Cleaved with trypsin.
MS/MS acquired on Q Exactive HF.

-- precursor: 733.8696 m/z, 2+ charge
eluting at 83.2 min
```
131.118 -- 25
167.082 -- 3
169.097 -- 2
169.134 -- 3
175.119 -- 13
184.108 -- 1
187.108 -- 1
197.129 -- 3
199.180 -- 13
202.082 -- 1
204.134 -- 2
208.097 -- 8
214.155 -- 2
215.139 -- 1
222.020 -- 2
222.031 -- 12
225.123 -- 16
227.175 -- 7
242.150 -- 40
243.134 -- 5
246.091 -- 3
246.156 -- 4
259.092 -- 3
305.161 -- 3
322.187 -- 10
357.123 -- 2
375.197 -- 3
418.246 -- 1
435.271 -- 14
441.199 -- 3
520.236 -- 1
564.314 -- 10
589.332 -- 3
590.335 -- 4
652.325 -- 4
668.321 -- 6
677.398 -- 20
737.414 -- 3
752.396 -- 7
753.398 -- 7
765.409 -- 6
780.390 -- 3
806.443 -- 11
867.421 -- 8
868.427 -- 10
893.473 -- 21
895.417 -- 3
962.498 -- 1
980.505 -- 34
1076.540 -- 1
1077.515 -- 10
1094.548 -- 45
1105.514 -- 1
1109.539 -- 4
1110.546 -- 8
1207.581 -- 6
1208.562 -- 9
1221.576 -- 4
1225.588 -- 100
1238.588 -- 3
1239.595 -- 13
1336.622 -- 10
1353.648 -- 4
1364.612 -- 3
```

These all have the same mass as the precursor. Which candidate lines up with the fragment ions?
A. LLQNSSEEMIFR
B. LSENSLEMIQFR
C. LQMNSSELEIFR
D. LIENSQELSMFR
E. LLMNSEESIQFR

Best fit: C
Number of matched b and y ions: 5 for A, 3 for B, 12 for C, 4 for D and 5 for E.

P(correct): 0.99
Assignments: y1 175.119, y2 322.187, y3 435.271, y4 564.314, y5 677.398, y6 806.443, y7 893.473, y8 980.505, y9 1094.548, y10 1225.588, y11 1353.648, b2 242.150, y2-17 305.161, y3-17 418.246, y8-18 962.498, y9-18 1076.540, y9-17 1077.515, y10-18 1207.581, y10-17 1208.562, y11-17 1336.622, y11-18^2 668.321, b2-17 225.123, a2 214.155, internal NS 202.082, internal EL-28 215.139, internal EL 243.134, internal MN 246.091
Probable co-eluting peptide: LLEELDYTLEAR, 2+, precursor 732.88. Ions: b2 227.175, y2 246.156, y3 375.197, y5 589.332, y6 752.396, y7 867.421, y10 1238.588